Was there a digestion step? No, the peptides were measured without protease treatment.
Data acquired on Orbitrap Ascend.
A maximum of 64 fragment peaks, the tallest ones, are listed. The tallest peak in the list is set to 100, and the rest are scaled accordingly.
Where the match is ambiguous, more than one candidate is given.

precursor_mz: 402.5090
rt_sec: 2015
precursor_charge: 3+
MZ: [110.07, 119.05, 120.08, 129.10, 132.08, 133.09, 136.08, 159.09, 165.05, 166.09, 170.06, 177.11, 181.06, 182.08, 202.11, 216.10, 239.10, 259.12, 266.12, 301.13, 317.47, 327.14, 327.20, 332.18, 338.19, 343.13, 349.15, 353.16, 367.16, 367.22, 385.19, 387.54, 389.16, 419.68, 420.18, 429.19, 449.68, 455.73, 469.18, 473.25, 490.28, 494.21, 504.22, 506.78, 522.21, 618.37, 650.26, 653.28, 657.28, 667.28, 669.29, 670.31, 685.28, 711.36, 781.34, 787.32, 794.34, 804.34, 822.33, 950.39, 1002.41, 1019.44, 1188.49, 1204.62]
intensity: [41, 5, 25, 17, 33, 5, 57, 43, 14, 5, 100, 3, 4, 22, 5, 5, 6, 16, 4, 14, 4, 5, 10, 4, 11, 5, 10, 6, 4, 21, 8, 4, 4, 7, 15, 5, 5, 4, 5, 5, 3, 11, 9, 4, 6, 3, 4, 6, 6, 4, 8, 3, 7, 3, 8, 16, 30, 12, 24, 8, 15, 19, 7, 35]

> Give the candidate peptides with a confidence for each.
{"WSQHYHQGY": "99%"}

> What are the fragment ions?
m/z 182.08: y1
m/z 239.10: y2
m/z 367.16: y3
m/z 504.22: y4
m/z 667.28: y5
m/z 804.34: y6
m/z 1019.44: y8
m/z 420.18: b6²⁺
m/z 349.15: y3-H2O
m/z 650.26: y5-NH3
m/z 787.32: y6-NH3
m/z 1002.41: y8-NH3
m/z 522.21: b4-NH3
m/z 685.28: b5-NH3
m/z 822.33: b6-NH3
m/z 950.39: b7-NH3
m/z 353.16: int(SQH)
m/z 429.19: int(QHY)
m/z 110.07: immonium H
m/z 136.08: immonium Y
m/z 159.09: immonium W

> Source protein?
Heterogeneous nuclear ribonucleoprotein U (HNRNPU, Q00839), residues 816 to 824.

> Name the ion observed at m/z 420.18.
Identity of m/z 420.18: b6²⁺ - the first 6 residues (WSQHYH), charge 2+.

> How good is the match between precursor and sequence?
Calculated m/z: 402.5089; error: +0.1 ppm.

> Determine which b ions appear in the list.
b6.